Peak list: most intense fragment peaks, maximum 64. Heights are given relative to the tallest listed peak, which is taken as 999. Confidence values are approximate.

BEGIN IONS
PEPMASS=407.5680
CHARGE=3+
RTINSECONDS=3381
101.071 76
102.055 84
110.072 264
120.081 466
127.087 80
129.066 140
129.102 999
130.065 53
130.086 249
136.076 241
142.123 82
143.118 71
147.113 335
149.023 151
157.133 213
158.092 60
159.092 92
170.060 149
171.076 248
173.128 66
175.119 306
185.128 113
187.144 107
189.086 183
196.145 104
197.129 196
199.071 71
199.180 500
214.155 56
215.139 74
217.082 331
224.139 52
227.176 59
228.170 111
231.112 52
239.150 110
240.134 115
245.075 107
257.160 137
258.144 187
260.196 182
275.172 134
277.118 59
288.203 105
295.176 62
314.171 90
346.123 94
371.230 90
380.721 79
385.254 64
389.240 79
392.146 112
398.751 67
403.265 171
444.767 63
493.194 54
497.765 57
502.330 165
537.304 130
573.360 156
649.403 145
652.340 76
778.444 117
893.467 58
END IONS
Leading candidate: LITDEFVKQK
Estimated probability: 99%
Lower-ranked matches: none in contention
PTMs: none
Formula: C56H93N13O17
Precursor mass error: +0.8 ppm
Intensity explained: 46%
Order not fixed by the main ion series: none
Fragment ions: 101.071 (imm Q), 102.055 (imm E), 120.081 (imm F), 129.102 (y(1)-H2O+), 130.086 (y(1)-NH3+), 147.113 (y(1)+), 199.180 (a(2)+), 227.176 (b(2)+), 257.160 (y(2)-H2O+), 258.144 (y(2)-NH3+), 275.172 (y(2)+), 346.123 (int TDE), 380.721 (y(6)-H2O++), 385.254 (y(3)-H2O+), 392.146 (int DEF), 403.265 (y(3)+), 493.194 (int TDEF), 497.765 (y(8)++), 502.330 (y(4)+), 649.403 (y(5)+), 778.444 (y(6)+), 893.467 (y(7)+)

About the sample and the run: This sample is of Homo sapiens origin. Conditions of this sample: material: primary fibroblasts; treatment: untreated control; extract: cytoplasmic fraction; method: LC-MS/MS data-dependent, Q Exactive, label-free. Protease: trypsin. The peptide ions were fragmented by HCD.